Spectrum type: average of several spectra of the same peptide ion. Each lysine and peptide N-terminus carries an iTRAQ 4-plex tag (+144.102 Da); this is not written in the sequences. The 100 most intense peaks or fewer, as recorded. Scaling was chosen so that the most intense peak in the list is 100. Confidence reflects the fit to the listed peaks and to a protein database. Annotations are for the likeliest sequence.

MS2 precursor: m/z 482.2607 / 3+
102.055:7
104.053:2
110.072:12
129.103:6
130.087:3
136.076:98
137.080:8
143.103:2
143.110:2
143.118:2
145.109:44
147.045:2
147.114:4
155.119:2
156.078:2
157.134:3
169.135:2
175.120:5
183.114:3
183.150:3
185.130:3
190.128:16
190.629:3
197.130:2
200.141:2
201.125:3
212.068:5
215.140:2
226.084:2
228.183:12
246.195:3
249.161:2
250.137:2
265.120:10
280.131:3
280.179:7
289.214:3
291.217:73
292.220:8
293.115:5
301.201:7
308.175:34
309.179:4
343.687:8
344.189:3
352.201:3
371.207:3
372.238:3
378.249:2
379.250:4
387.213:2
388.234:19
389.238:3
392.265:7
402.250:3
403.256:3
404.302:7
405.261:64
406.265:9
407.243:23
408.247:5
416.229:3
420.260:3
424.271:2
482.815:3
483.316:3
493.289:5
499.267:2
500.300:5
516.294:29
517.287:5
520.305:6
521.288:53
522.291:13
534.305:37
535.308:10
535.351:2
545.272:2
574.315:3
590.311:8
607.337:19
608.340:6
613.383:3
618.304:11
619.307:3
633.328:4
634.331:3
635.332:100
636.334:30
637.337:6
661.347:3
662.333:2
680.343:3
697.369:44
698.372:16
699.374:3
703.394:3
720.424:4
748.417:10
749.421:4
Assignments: 291.22 (y1 +K), 405.26 (y2 +N), 534.31 (y3 +E), 697.37 (y4 +Y), 308.18 (b1 +Y), 407.24 (b2 +V), 521.29 (b3 +N), 635.33 (b4 +N), 748.42 (b5 +I), 388.23 (y2-NH3), 516.29 (y3-H2O), 680.34 (y4-NH3), 618.30 (b4-NH3), 280.18 (a1), 379.25 (a2), 493.29 (a3), 607.34 (a4), 720.42 (a5), 265.12 (internal-YE-CO), 293.12 (internal-YE), 102.06 (immonium E), 136.08 (immonium Y), 145.11 (tag ion), 137.08 (immonium Y isotope), 292.22 (y1 isotope), 309.18 (b1 isotope), 389.24 (y2-NH3 isotope), 406.27 (y2 isotope), 408.25 (b2 isotope), 522.29 (b3 isotope), 535.31 (y3 isotope), 608.34 (a4 isotope), 619.31 (b4-NH3 isotope), 636.33 (b4 isotope), 637.34 (b4 2nd isotope), 698.37 (y4 isotope), 699.37 (y4 2nd isotope), 749.42 (b5 isotope)
Matches: {"YVNNIYENK": "confident"}
Mods: only the fixed ones
Monoisotopic mass: 1443.7602 Da
Share of listed intensity explained: 78%
Cleavages seen: 8 of 8

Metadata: Source organism: Plasmodium falciparum. Fragmentation used: HCD.